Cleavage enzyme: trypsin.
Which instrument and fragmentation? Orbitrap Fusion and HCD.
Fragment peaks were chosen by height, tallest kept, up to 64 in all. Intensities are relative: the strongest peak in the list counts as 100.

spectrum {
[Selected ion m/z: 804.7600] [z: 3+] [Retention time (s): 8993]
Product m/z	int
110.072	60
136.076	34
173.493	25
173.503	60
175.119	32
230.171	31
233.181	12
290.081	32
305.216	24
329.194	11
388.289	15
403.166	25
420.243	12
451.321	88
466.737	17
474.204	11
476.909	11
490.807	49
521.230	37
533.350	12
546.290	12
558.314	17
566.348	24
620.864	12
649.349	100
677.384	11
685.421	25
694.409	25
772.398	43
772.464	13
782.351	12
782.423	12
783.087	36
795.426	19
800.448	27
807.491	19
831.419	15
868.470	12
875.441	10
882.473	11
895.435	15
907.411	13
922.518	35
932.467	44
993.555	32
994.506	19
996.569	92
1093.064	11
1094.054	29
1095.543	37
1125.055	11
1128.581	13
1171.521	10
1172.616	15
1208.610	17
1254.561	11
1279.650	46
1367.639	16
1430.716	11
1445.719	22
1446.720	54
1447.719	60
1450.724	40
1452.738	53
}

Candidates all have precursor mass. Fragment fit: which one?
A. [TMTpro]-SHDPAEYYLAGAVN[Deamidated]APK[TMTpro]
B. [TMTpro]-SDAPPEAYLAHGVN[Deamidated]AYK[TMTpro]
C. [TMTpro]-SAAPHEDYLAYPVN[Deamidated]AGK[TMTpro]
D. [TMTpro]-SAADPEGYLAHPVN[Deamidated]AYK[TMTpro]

Answer: D, [TMTpro]-SAADPEGYLAHPVN[Deamidated]AYK[TMTpro]. Tally of matched b and y ions: 1 for A, 3 for B, 2 for C and 10 for D.

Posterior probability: 0.99
Explained peaks: 110.072 -> immonium H | 136.076 -> immonium Y | 305.216 -> whole tag | 451.321 -> y1 | 649.349 -> b4 | 685.421 -> y3 | 800.448 -> y4 | 875.441 -> b6 | 882.473 -> y13++ | 932.467 -> b7 | 996.569 -> y6 | 1208.610 -> b9 | 1279.650 -> b10